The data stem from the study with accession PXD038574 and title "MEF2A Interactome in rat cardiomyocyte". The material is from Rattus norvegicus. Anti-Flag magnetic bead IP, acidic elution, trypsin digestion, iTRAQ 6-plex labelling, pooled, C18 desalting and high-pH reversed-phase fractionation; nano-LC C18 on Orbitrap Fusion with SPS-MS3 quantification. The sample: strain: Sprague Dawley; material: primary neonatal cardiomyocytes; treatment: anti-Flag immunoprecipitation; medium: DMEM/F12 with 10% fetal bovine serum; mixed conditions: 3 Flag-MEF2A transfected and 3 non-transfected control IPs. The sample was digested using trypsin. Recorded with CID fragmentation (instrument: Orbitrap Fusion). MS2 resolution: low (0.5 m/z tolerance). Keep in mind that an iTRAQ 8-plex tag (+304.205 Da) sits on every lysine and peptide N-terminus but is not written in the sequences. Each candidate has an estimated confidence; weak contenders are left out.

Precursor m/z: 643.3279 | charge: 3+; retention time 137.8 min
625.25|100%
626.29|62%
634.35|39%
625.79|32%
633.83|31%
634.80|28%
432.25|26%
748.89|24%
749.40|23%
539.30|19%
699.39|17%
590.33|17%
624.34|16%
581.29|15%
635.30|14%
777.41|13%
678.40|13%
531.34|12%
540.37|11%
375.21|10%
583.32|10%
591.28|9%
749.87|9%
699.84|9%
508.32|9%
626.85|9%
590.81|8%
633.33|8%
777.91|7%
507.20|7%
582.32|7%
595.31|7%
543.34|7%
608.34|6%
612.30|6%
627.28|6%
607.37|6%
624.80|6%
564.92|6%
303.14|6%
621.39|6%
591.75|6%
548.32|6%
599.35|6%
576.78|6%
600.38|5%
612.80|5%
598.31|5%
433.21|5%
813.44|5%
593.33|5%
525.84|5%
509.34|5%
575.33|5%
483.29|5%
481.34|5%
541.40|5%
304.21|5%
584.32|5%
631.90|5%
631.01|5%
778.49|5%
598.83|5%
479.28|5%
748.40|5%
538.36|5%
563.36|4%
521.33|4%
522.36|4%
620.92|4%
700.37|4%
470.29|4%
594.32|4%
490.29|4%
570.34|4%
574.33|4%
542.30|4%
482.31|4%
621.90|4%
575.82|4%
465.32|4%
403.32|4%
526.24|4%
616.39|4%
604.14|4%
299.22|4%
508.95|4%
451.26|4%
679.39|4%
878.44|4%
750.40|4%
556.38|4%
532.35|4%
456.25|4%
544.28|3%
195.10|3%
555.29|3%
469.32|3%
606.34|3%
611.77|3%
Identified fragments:
y3+ 375.21
y4+ 432.25
y5+ 531.34
y6+ 678.40
y7+ 749.40
y8+ 878.44
b3+ 608.34
b9++ 625.79
b10++ 699.39
b11++ 748.89
b8-H2O++ 581.29
a2+ 479.28
b8++ or b3-H2O+ 590.33
y4+ isotope 433.21
y5+ isotope 532.35
y6+ isotope 679.39
Candidate: AMTLEEAEAFVGAER
ID confidence: 0.90
Error: -2.3 ppm
Backbone bonds with an ion: 7 of 14
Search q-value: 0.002
Protein: Plexin-B2 (Plxnb2, A6K7K6)
Protein positions: 1125-1139
Observed mass: 1926.962 Da
Residues whose order the peaks leave open: A1-T3, L4-A7, A13-R15